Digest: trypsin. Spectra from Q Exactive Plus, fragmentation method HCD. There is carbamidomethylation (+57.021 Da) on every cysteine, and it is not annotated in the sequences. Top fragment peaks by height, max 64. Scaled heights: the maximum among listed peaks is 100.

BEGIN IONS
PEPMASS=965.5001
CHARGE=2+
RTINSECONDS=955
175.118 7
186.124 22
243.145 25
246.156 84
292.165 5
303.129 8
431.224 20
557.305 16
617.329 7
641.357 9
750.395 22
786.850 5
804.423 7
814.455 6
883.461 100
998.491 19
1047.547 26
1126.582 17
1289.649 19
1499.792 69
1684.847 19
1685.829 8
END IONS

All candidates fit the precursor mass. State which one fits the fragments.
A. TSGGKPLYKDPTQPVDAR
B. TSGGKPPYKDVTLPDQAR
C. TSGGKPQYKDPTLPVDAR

Selected: A, TSGGKPLYKDPTQPVDAR. b and y ions that find a matching peak: 16 for A, 8 for B and 9 for C.

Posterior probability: 90%
Ion assignments: y1 at 175.118 | y2 at 246.156 | y5 at 557.305 | y8 at 883.461 | y9 at 998.491 | y10 at 1126.582 | y11 at 1289.649 | y13 at 1499.792 | y13^2 at 750.395 | y14^2 at 814.455 | b4 at 303.129 | b5 at 431.224 | b7 at 641.357 | b8 at 804.423 | b10 at 1047.547 | b16 at 1684.847 | int GK at 186.124 | int GGK at 243.145 | int YK at 292.165 | int PLYKD at 617.329